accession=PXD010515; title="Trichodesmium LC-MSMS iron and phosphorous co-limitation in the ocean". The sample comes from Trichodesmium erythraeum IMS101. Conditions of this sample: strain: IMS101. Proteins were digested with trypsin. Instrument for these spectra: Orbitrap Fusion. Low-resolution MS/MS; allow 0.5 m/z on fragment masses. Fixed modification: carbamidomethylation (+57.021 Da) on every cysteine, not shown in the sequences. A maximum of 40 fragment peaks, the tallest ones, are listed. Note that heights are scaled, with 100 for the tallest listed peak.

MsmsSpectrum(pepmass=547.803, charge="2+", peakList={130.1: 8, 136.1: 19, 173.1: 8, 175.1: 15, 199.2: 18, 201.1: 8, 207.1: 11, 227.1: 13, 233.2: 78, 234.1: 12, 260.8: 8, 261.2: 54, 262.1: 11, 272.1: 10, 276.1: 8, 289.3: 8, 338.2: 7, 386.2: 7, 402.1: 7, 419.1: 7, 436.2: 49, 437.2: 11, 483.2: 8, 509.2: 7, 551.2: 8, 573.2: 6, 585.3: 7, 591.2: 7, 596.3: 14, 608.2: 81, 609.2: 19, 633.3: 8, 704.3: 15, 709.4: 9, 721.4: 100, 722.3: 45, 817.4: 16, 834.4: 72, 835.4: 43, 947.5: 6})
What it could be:
  FLIIGDFNR (99%)
Mods: none
Elemental formula: C52H79N13O13
Calculated mass: 1093.5920 Da
Explained intensity: 77%
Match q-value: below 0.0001
Source protein: Dynamin (Tery_2546, Q111S7)
Neutral mass: 1093.591 Da
Residues whose order the peaks leave open: none
Peak assignments: y1 = 175.1, a2 = 233.2, b2 = 261.2, y2-NH3 = 272.1, y4²⁺ = 276.1, y2 = 289.3, y3-NH3 = 419.1, y3 = 436.2, y3 isotope = 437.2, y4 = 551.2, y5-NH3 = 591.2, y5 = 608.2, y5 isotope = 609.2, y6-NH3 = 704.3, y6 = 721.4, y6 isotope = 722.3, y7-NH3 = 817.4, y7 = 834.4, y7 isotope = 835.4, y8 = 947.5